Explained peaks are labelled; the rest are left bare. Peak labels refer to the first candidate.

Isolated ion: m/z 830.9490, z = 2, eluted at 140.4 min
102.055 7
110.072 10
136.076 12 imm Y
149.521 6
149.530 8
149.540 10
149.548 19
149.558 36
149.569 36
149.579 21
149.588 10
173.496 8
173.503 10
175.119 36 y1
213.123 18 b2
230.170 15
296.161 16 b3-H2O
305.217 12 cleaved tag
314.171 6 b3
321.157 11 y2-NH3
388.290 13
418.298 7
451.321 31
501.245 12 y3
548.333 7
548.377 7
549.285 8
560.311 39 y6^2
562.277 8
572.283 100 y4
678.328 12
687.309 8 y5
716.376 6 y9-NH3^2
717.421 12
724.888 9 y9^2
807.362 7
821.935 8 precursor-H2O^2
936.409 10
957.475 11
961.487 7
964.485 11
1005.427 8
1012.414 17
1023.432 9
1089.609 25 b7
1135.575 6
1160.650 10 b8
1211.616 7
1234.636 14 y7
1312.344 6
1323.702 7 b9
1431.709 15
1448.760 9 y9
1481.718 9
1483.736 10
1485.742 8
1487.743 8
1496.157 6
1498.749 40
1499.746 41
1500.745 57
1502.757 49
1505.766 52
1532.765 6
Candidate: (+42.01)-AVTLDK(+304.21)DAYYR (99%)
Mods: acetylation on the N-terminus and a TMTpro tag on K6 | Molecular formula: C69[13C]7H118N16[15N]2O23 | Calculated mass: 1659.8793 Da | Intensity explained: 34% | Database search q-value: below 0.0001

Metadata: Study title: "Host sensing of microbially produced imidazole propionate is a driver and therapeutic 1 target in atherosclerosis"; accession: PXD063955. The sample material stems from Mus musculus. The sample was digested using trypsin. Mass spectrometer: Orbitrap Fusion. Fragmentation method: HCD.